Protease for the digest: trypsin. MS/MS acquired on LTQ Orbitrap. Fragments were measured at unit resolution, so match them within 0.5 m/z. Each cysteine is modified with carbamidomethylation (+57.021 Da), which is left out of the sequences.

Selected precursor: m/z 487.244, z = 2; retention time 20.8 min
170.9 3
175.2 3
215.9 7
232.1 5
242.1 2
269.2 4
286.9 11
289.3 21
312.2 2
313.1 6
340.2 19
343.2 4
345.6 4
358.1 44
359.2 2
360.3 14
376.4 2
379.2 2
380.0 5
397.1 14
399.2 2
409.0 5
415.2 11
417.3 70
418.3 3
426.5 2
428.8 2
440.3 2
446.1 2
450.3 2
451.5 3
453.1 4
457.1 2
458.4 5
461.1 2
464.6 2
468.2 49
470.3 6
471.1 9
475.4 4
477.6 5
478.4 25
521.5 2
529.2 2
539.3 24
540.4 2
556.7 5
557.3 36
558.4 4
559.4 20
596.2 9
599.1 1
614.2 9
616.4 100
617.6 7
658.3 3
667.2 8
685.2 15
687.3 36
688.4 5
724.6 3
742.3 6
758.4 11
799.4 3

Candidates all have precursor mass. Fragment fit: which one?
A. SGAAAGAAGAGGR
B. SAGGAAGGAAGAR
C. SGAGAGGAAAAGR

A; SGAAAGAAGAGGR.

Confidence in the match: secure
Peak annotations: y8 = 616.4; y5 = 417.3; b7-H2O = 468.2; b5 = 358.1; b8 = 557.3; y9 = 687.3; precursor-H2O++ = 478.4; b8-H2O = 539.3; y3 = 289.3; y7 = 559.4; b5-H2O = 340.2; b10 = 685.2; y4 = 360.3; b6-H2O = 397.1; b4 = 286.9; b6 = 415.2; y10 = 758.4; b9 = 614.2; y6-NH3 = 471.1; b9-H2O = 596.2; b10-H2O = 667.2; y8 isotope = 617.6; b3 = 215.9; b11 = 742.3; y2 = 232.1; y9 isotope = 688.4; b4-H2O = 269.2; b8 isotope = 558.4; y4-NH3 = 343.2; b12 = 799.4; y1 = 175.2; y5 isotope = 418.3; b8-H2O isotope = 540.4; y5-H2O = 399.2; b5 isotope = 359.2